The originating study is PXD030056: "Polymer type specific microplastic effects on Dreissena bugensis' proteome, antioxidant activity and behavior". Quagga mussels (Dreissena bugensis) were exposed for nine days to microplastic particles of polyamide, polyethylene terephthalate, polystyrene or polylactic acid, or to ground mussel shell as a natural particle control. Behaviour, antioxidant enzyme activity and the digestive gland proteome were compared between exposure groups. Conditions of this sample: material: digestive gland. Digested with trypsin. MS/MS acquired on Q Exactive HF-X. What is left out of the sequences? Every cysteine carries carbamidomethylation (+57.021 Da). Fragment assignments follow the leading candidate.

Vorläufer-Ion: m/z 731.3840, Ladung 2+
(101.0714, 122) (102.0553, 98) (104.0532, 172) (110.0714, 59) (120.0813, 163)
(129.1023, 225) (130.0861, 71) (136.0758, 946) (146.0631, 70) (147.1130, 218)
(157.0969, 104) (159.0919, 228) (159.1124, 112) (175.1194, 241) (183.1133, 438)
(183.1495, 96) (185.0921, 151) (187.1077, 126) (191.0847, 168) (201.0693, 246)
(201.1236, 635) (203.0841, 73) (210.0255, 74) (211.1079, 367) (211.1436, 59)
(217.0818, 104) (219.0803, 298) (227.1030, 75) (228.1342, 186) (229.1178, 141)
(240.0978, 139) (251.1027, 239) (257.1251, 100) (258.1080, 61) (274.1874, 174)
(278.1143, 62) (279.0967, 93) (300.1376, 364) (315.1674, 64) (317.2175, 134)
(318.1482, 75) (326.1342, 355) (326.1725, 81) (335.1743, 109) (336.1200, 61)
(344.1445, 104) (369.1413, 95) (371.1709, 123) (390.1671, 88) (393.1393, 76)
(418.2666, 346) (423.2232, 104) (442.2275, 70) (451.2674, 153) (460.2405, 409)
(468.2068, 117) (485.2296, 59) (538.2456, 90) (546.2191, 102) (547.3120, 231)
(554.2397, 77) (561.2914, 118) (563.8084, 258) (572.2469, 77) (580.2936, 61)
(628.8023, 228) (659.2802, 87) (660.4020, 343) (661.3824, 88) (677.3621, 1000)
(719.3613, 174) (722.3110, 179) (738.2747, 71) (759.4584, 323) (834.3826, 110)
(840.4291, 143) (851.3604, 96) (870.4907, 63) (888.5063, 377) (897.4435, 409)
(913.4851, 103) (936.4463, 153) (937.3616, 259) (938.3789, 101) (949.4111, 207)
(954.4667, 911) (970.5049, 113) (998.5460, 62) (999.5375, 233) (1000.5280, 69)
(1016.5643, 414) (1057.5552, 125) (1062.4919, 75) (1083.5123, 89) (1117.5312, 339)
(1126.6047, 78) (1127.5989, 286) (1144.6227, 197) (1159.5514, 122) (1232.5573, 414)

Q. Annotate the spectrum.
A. 147.1130 = y1; 317.2175 = y3; 418.2666 = y4; 547.3120 = y5; 759.4584 = y7; 888.5063 = y8; 1016.5643 = y9; 1144.6227 = y10; 219.0803 = b2; 318.1482 = b3; 129.1023 = y1-18; 130.0861 = y1-17; 870.4907 = y8-18; 998.5460 = y9-18; 999.5375 = y9-17; 1126.6047 = y10-18; 1127.5989 = y10-17; 563.8084 = y10-18(2+); 201.0693 = b2-18; 300.1376 = b3-18; 897.4435 = b8-18; 191.0847 = a2; 315.1674 = internal SVQ; 101.0714 = imm(Q); 102.0553 = imm(E); 104.0532 = imm(M)

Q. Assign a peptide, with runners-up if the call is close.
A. MSVQQEVLETGIK, probability 0.99